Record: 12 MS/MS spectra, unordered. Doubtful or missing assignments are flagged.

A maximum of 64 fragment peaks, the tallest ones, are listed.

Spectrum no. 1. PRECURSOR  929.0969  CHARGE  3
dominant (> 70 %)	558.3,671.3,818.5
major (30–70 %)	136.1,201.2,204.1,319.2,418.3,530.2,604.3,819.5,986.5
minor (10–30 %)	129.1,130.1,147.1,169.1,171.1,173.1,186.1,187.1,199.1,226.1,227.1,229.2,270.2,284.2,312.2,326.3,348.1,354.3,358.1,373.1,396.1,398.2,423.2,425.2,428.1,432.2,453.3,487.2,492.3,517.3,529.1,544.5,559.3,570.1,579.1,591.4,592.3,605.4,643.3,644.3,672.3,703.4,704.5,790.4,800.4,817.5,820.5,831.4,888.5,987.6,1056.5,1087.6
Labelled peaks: y1 = 147.1, y2 = 204.1, y3 = 319.2, y4 = 418.3, y5 = 517.3, y6 = 604.3, y7 = 703.4, y8 = 817.5, y9 = 888.5, y11 = 1056.5, b5 = 558.3, b6 = 671.3, b7 = 818.5, b9 = 986.5, b10 = 1087.6, b10(2+) = 544.5, y1-18 = 129.1, y2-18 = 186.1, b2-18 = 169.1, a5 = 530.2, a6 = 643.3, a7 = 790.4, b7-18 or y8-17 = 800.4, b5 M+1 = 559.3, y6 M+1 = 605.4, b6 M+1 = 672.3, b7 M+1 = 819.5, b9 M+1 = 987.6
Ranked matches:
1. DASFHIFPATSTAESS[+79.9663]PAANVSVVDGK (40%)
2. DASFHIFPATS[+79.9663]TAESSPAANVSVVDGK (20%)
3. DASFHIFPATSTAES[+79.9663]SPAANVSVVDGK (15%)
4. DASFHIFPAT[+79.9663]STAESSPAANVSVVDGK (10%)
From protein: Oxysterol-binding protein-related protein 6 (Osbpl6, Q8BXR9) | Measured neutral mass: 2784.269 Da

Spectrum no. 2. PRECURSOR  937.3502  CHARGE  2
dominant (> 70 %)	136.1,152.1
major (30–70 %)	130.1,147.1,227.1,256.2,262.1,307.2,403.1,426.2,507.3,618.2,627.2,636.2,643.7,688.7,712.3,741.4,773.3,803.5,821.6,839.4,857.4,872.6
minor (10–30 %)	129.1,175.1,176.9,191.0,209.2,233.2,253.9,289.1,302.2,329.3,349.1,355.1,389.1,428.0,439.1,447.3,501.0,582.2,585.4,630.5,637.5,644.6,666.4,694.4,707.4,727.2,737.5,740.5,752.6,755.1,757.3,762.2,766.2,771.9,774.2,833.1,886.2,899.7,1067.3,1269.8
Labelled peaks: y1 = 147.1, y2 = 262.1, y3 = 349.1, y5 = 507.3, y6 = 636.2, y7 = 773.3, y8 = 872.6, y1-18 = 129.1, y12-98(2+) = 643.7, y7 M+1 = 774.2
Ranked matches:
1. GSETDT[+79.9663]DSEVHESASDK (60%)
2. GSETDTDS[+79.9663]EVHESASDK (25%)
3. GSET[+79.9663]DTDSEVHESASDK (5%)
From protein: Protein PRRC2C (Prrc2c, Q3TLH4) | Measured neutral mass: 1872.686 Da

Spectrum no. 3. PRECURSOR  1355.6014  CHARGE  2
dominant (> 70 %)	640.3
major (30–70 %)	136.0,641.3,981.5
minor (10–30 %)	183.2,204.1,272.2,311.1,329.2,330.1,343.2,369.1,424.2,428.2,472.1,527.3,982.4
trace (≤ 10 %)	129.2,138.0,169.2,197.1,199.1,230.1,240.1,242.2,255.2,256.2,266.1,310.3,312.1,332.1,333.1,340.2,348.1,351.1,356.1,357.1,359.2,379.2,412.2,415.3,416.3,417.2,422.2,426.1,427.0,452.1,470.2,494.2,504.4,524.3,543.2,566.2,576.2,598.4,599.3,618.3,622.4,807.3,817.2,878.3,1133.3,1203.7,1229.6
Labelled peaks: nothing assigned
Ranked matches: no confident match
Measured neutral mass: 2709.188 Da

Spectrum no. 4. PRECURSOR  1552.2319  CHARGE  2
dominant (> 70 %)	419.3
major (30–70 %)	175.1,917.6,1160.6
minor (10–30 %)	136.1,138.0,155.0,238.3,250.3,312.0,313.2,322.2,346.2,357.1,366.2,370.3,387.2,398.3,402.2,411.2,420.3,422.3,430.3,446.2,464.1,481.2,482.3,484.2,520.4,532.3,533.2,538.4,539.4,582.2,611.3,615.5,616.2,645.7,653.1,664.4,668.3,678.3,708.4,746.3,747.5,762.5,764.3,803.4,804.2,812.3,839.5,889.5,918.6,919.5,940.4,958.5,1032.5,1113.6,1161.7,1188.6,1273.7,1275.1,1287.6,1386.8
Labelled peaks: nothing assigned
Ranked matches: unidentified
Measured neutral mass: 3102.449 Da

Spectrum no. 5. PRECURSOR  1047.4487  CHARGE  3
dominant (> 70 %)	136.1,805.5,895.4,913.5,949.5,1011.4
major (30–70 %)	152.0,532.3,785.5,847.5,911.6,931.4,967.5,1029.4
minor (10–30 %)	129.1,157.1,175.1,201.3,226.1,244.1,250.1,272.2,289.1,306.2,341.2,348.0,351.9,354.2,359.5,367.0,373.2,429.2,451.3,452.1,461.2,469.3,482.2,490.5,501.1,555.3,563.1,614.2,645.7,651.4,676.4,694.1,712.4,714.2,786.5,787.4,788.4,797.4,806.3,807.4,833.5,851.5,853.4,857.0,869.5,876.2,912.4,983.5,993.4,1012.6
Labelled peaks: nothing assigned
Ranked matches: no peptide assigned
Measured neutral mass: 3139.324 Da

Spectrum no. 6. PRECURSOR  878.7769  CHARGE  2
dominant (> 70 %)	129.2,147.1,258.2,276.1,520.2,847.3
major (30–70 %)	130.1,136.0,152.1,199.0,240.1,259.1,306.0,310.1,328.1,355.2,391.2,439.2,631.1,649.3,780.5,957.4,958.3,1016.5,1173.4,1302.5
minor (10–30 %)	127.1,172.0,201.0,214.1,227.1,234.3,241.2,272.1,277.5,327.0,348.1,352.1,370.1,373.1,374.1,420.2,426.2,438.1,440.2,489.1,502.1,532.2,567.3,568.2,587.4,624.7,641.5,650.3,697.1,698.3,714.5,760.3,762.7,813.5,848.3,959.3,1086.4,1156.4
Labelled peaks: y1 = 147.1, y2 = 276.1, y3 = 391.2, y4 = 520.2, y5 = 649.3, b3 = 172.0, y1-18 = 129.2, y3-18 = 373.1, y3-17 = 374.1, y4-18 = 502.1, y6-18 = 760.3, y7-98 = 847.3, b5-98 = 370.1, y5 M+1 = 650.3, y7-98 M+1 = 848.3
Ranked matches:
1. GGGS[+79.9663]ESEQS[+79.9663]EEEDEK (50%)
2. GGGSES[+79.9663]EQS[+79.9663]EEEDEK (45%)
From protein: AP-3 complex subunit beta-2 (Ap3b2, Q9JME5) | Measured neutral mass: 1755.539 Da

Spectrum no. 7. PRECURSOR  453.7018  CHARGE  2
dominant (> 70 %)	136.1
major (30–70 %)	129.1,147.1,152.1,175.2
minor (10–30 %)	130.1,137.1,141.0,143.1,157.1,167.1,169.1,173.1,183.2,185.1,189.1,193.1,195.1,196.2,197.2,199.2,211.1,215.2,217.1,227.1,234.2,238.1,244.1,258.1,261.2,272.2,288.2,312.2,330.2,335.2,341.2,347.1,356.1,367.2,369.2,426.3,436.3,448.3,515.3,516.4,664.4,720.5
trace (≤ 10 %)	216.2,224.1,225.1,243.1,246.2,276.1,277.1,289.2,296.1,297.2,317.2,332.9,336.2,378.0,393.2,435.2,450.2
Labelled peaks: y1 = 147.1, y2 = 234.2, y3 = 335.2, y4 = 448.3, b3 = 312.2, y1-18 = 129.1, y6-98 = 664.4
Ranked matches:
1. GSS[+79.9663]FLTSK (60%)
2. GS[+79.9663]SFLTSK (35%)
From protein: DmX-like protein 1 (Dmxl1, Q6PNC0) | Measured neutral mass: 905.389 Da

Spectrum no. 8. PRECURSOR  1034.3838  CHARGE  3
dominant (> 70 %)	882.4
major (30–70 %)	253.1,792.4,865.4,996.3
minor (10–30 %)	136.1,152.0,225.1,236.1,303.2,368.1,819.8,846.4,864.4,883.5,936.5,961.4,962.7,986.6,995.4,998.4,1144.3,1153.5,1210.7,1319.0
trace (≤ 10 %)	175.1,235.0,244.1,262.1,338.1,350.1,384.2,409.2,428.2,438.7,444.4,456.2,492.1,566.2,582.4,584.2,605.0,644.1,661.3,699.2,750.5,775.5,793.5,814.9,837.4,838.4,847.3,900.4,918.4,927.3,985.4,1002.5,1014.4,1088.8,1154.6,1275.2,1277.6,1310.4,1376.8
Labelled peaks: y1 = 175.1, y2 = 303.2, y2(2+) = 152.0, y7 = 864.4, y10(2+) = 605.0, b2 = 253.1, b3 = 368.1, b5 = 584.2, b6 = 699.2, b9 = 1014.4, y7-18 = 846.4, y8-18 = 961.4, y11-98 = 1277.6, y15-18(2+) = 865.4, y18-98(2+) = 995.4, y20-98(2+) = 1088.8, y22-98(2+) = 1210.7, y23-98(2+) = 1275.2, b2-18 = 235.0, b5-18 = 566.2, a2 = 225.1, y26(3+) or b9-18 = 996.3, y7-18 M+1 = 847.3
Ranked matches:
1. DHDSEDEADSRPEAGDS[+79.9663]TQDSESEEQR (25%)
2. DHDSEDEADS[+79.9663]RPEAGDSTQDSESEEQR (25%)
3. DHDSEDEADSRPEAGDSTQDSES[+79.9663]EEQR (20%)
4. DHDSEDEADSRPEAGDST[+79.9663]QDSESEEQR (10%)
Measured neutral mass: 3100.130 Da

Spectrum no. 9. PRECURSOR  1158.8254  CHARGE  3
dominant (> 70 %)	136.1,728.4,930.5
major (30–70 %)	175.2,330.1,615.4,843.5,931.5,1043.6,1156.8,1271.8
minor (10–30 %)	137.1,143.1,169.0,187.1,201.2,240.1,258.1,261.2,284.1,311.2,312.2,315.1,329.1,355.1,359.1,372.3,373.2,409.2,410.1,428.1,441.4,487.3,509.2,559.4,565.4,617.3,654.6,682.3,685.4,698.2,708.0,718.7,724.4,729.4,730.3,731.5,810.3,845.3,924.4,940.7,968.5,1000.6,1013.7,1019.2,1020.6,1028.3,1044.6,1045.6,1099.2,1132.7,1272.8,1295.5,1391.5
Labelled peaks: y1 = 175.2, y3 = 359.1, y4 = 487.3, y5 = 615.4, y6 = 728.4, y7 = 843.5, y8 = 930.5, y9 = 1043.6, y10 = 1156.8, y11 = 1271.8, b3-98 = 258.1, b4-98 = 315.1, b7-18 = 698.2, Y immonium = 136.1, y6 M+1 = 729.4, y8 M+1 = 931.5, y9 M+1 = 1044.6, y11 M+1 = 1272.8
Ranked matches:
1. TSS[+79.9663]GSDTDIYS[+79.9663]FHSATEQEDLLSDIQQAIR (10%)
2. TS[+79.9663]SGSDTDIYS[+79.9663]FHSATEQEDLLSDIQQAIR (10%)
3. TSS[+79.9663]GSDTDIYSFHS[+79.9663]ATEQEDLLSDIQQAIR (5%)
4. TS[+79.9663]SGSDTDIYSFHS[+79.9663]ATEQEDLLSDIQQAIR (5%)
Measured neutral mass: 3473.454 Da

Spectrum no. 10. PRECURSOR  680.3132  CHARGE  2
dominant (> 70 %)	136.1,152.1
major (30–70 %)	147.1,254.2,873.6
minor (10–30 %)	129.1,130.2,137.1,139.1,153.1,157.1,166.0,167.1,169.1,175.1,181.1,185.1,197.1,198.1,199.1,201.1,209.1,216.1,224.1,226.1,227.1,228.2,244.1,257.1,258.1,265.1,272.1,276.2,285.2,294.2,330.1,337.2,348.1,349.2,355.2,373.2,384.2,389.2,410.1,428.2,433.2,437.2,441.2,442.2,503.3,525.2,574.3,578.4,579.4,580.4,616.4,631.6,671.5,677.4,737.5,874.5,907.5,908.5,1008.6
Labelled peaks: y1 = 147.1, y2 = 276.2, y3 = 389.2, y4 = 503.3, y5 = 574.3, y6 = 737.5, y8 = 907.5, y9 = 1008.6, b2 = 265.1, y1-18 = 129.1, y2-18 = 258.1, b2-98 = 167.1, b3-98 = 254.2, b4-98 = 355.2, b6-98 = 525.2, b9-98 = 873.6, precursor-98(2+) = 631.6, precursor-18(2+) = 671.5, Y immonium = 136.1, b9-98 M+1 = 874.5, y8 M+1 = 908.5
Ranked matches:
1. S[+79.9663]PSTGLYANLEK (85%)
2. SPS[+79.9663]TGLYANLEK (10%)
Theoretical neutral mass: 1358.6119 Da | From protein: NAD-dependent protein deacetylase sirtuin-2 (Sirt2, Q8VDQ8) | Measured neutral mass: 1358.612 Da

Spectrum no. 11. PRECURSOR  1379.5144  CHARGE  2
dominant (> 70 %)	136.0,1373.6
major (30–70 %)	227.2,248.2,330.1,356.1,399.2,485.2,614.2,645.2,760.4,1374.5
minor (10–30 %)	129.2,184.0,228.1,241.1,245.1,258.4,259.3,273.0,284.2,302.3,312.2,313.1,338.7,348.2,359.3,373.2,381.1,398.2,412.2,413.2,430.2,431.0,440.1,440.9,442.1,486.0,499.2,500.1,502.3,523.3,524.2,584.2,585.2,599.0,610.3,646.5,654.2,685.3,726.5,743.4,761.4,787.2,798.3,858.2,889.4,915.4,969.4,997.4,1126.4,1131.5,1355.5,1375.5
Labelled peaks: nothing assigned
Ranked matches: no peptide assigned
Measured neutral mass: 2757.014 Da

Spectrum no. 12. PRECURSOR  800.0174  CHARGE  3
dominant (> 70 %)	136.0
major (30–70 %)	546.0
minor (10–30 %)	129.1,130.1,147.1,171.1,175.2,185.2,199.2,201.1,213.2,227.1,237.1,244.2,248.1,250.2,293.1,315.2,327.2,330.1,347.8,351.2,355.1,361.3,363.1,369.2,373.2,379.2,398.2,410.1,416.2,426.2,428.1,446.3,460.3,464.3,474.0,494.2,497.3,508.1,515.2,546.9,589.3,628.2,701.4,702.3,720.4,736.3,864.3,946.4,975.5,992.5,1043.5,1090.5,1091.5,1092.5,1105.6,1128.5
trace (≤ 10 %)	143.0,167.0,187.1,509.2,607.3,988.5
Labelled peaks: nothing assigned
Ranked matches: no confident match
Measured neutral mass: 2397.030 Da

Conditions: Sample species: Mus musculus. The instrument was Orbitrap Fusion Lumos. The fragment scans are low resolution (about ±0.5 m/z).